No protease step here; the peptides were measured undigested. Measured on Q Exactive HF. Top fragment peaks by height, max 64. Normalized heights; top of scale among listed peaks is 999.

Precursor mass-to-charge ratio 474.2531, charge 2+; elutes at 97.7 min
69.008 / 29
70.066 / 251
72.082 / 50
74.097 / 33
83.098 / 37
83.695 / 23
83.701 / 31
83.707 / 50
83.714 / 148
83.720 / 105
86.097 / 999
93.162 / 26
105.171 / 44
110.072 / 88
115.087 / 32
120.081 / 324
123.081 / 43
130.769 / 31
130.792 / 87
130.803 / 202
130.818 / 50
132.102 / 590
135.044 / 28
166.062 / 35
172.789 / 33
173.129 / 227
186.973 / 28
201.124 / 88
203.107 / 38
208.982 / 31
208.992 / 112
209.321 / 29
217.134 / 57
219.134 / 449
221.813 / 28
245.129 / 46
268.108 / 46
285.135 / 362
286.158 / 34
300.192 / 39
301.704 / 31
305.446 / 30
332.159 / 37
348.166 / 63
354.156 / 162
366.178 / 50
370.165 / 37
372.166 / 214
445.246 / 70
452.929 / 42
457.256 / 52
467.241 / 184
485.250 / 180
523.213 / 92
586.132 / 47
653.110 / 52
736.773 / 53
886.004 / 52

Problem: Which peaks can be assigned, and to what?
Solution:
- 132.102: y1 +L
- 219.134: y2 +S
- 285.135: b2 +FH
- 372.166: b3 +S
- 485.250: b4 +L
- 201.124: y2-18
- 445.246: y4-18
- 354.156: b3-18
- 467.241: b4-18
- 457.256: a4
- 217.134: internal PF-28
- 245.129: internal PF
- 332.159: internal PFS
- 70.066: P immonium
- 86.097: L/I immonium
- 110.072: H immonium
- 120.081: F immonium

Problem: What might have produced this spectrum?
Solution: FHSLPFSL, probability 0.98

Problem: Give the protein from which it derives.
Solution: Ubiquitin carboxyl-terminal hydrolase CYLD (CYLD, Q9NQC7), residues 416 to 423.

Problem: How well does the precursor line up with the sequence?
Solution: Computed m/z 474.2529, giving +0.4 ppm error.

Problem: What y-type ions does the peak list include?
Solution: y1 and y2.